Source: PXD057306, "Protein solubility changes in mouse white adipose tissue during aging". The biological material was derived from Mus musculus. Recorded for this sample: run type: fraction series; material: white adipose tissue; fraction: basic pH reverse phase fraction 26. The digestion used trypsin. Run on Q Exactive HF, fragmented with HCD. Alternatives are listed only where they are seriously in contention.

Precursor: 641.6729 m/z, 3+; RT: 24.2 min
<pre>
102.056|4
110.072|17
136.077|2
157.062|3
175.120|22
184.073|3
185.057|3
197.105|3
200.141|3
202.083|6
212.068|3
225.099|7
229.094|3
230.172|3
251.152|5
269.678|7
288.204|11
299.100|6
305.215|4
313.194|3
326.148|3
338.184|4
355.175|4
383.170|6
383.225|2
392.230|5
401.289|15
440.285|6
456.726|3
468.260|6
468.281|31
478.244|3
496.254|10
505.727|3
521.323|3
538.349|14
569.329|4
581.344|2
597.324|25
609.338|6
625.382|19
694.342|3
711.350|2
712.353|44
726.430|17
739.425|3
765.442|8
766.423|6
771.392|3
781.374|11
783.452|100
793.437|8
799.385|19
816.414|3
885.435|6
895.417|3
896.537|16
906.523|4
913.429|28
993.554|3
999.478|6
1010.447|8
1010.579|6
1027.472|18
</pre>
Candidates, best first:
1. (+304.21)-YEDSNNLGTSHLLR [99%]
PTMs: a TMTpro tag on the N-terminus
Molecular formula: C76[13C]7H132N22[15N]2O28
Calculated monoisotopic mass: 1921.9818 Da
Mass error: +7.8 ppm
Matched intensity: 87%
Cleavages seen: 13 of 13
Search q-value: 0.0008
Source protein: Cytochrome b-c1 complex subunit 2, mitochondrial (Uqcrc2, Q9DB77)
Taxon: Mus musculus
Stretches of unproven order: none
Interpreted peaks: 175.120 = y(1); 288.204 = y(2); 401.289 = y(3); 538.349 = y(4); 269.678 = y(4)++; 625.382 = y(5); 313.194 = y(5)++; 726.430 = y(6); 783.452 = y(7); 392.230 = y(7)++; 896.537 = y(8); 1010.579 = y(9); 468.281 = b(1); 597.324 = b(2); 712.353 = b(3); 799.385 = b(4); 913.429 = b(5); 1027.472 = b(6); 521.323 = y(4)-NH3; 765.442 = y(7)-H2O; 766.423 = y(7)-NH3; 383.225 = y(7)-H2O++; 993.554 = y(9)-NH3; 694.342 = b(3)-H2O; 781.374 = b(4)-H2O; 895.417 = b(5)-H2O; 1010.447 = b(6)-NH3; 440.285 = a(1); 569.329 = a(2); 771.392 = a(4); 885.435 = a(5); 999.478 = a(6); 184.073 = SN-H2O internal; 197.105 = SH-CO internal; 202.083 = SN internal; 225.099 = SH internal; 229.094 = NN internal; 251.152 = HL internal; 326.148 = TSH internal; 338.184 = SHL internal; 383.170 = GTSH internal; 102.056 = imm E; 110.072 = imm H; 136.077 = imm Y; 305.215 = cleaved tag